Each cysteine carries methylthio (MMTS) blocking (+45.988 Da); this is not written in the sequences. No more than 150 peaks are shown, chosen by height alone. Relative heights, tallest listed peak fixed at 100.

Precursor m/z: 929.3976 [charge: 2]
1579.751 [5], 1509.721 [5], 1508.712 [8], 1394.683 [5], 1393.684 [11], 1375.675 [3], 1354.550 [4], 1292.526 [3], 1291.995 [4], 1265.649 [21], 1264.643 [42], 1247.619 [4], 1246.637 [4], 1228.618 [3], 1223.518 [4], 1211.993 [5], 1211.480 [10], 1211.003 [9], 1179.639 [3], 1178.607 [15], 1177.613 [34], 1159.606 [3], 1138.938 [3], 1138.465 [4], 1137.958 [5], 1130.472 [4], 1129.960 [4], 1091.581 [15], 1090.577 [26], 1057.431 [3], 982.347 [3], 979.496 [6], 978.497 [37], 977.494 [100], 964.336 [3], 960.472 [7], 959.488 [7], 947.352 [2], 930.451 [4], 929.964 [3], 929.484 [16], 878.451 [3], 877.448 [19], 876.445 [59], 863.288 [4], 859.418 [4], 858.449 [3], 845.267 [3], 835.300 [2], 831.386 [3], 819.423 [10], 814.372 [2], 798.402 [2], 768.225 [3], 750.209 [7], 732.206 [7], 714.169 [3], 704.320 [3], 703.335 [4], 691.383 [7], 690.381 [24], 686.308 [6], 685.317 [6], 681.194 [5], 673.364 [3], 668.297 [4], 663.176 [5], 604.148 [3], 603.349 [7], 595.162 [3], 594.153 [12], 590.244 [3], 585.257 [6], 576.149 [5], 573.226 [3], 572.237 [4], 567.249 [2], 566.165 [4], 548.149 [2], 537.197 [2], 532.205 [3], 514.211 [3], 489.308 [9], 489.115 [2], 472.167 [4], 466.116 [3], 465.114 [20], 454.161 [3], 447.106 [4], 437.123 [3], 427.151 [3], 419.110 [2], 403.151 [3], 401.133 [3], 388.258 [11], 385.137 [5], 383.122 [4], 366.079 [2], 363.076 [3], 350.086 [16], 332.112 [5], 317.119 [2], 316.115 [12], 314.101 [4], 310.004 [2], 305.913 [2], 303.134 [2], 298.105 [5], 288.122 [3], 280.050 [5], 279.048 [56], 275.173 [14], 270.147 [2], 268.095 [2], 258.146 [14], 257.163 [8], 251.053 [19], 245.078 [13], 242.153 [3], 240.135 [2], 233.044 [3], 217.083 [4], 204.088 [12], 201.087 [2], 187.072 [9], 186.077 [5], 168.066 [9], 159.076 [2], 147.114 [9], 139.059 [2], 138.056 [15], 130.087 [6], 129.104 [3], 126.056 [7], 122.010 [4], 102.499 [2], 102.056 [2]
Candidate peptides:
1. CEADESSITGESNTIQK - 99%
Modified residues: only the fixed ones; Molecular formula: C72H120N20O33S2; Monoisotopic mass: 1856.7768 Da; Precursor error: +2.1 ppm; Share of listed intensity explained: 74%; Backbone bonds with an ion: 15 of 16; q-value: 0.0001; Protein: Calcium-transporting ATPase 2 (PMC1, P38929); Location: 235-251; Observed mass: 1856.781 Da
Peak annotations: 147.114 y1; 275.173 y2; 388.258 y3; 489.308 y4; 603.349 y5; 690.381 y6; 819.423 y7; 876.445 y8; 977.494 y9; 1090.577 y10; 1177.613 y11; 1264.643 y12; 1393.684 y13; 1508.712 y14; 1579.751 y15; 279.048 b2; 350.086 b3; 465.114 b4; 594.153 b5; 681.194 b6; 768.225 b7; 982.347 b9; 129.104 y1-H2O; 130.087 y1-NH3; 257.163 y2-H2O; 258.146 y2-NH3; 859.418 y8-NH3; 959.488 y9-H2O; 960.472 y9-NH3; 1159.606 y11-H2O; 1246.637 y12-H2O; 1247.619 y12-NH3; 1375.675 y13-H2O; 447.106 b4-H2O; 576.149 b5-H2O; 663.176 b6-H2O; 750.209 b7-H2O; 863.288 b8-H2O; 964.336 b9-H2O; 122.010 a1; 251.053 a2; 566.165 a5; 159.076 internal TG; 187.072 internal AD; 201.087 internal EA; 217.083 internal ES; 242.153 internal IQ; 245.078 internal DE; 288.122 internal TGE; 298.105 internal EAD-H2O; 303.134 internal SNT; 314.101 internal DES-H2O; 316.115 internal EAD; 332.112 internal DES; 102.056 E immonium; 280.050 b2 isotope; 317.119 internal EAD isotope; 466.116 b4 isotope; 595.162 b5 isotope; 691.383 y6 isotope; 877.448 y8 isotope; 878.451 y8 2nd isotope; 978.497 y9 isotope; 979.496 y9 2nd isotope; 1091.581 y10 isotope; 1178.607 y11 isotope; 1265.649 y12 isotope; 1394.683 y13 isotope; 1509.721 y14 isotope

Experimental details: The sample material stems from Saccharomyces cerevisiae. Experimental condition: material: mitochondria; method: Orbitrap Exploris 480, DDA positive mode. The sample was digested using trypsin.